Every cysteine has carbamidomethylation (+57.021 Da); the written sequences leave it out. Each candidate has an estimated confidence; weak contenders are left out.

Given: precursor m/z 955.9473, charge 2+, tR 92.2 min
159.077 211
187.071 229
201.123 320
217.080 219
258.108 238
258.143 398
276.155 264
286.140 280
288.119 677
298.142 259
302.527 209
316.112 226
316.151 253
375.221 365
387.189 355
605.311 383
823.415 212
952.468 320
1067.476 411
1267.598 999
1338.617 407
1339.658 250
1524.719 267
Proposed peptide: ADVTDAASLDEAFTEVEK, probability 99%
Molecular formula: C81H127N19O34; Neutral mass: 1909.880 Da; Stretches of unproven order: A1-D2, D5-A6, S8-L9, A12-F13, T14-E15, E17-K18
Identified fragments: 159.077 (a2), 187.071 (b2), 201.123 (internal VT), 217.080 (internal TD), 258.108 (internal DAA), 258.143 (a3), 276.155 (y2), 286.140 (b3), 288.119 (internal TDA), 316.112 (internal DEA), 316.151 (internal DVT), 375.221 (y3), 387.189 (b4), 605.311 (y5), 823.415 (y7), 952.468 (y8), 1067.476 (y9), 1267.598 (y11), 1338.617 (y12), 1524.719 (y14)

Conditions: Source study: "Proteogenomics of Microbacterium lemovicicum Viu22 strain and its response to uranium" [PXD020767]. The sample derives from Microbacterium sp. LEw-1055. Experimental condition: strain: Viu22. Protein cleavage by trypsin. Acquired on Q Exactive HF.